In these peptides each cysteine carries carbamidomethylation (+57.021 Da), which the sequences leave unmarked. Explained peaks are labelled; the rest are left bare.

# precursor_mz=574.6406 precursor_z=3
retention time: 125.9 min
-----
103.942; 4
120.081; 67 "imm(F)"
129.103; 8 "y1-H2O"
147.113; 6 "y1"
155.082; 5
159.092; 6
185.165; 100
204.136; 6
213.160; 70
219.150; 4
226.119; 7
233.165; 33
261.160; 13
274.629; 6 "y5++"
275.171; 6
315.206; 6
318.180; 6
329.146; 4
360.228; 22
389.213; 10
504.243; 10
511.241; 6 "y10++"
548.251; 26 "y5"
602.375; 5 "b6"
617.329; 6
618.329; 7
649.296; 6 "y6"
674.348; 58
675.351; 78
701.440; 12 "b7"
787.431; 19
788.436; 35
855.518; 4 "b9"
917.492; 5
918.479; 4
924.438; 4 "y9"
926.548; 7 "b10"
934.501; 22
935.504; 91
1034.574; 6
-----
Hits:
* KGVLFGVPGAFTPGCSK (confidence 0.99)
PTMs: only the fixed ones
Molecular formula: C79H124N20O21S
Calculated monoisotopic mass: 1720.8971 Da
Share of listed intensity explained: 20%
Bond coverage: 8 of 16
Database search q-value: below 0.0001
Protein match: Peroxiredoxin-5, mitochondrial (PRDX5, P30044)
Position in protein: 86-102
Precursor neutral mass: 1720.900 Da
Order not fixed by the main ion series: K1-G6, P13-S16

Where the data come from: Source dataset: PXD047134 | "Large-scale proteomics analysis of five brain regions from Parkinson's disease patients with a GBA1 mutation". Organism(s): Homo sapiens. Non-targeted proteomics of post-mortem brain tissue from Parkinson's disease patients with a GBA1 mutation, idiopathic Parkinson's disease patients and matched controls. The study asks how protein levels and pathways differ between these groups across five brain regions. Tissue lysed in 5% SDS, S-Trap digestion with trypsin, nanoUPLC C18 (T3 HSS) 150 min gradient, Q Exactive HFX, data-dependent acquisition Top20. Proteolysis: trypsin. Fragmentation by HCD.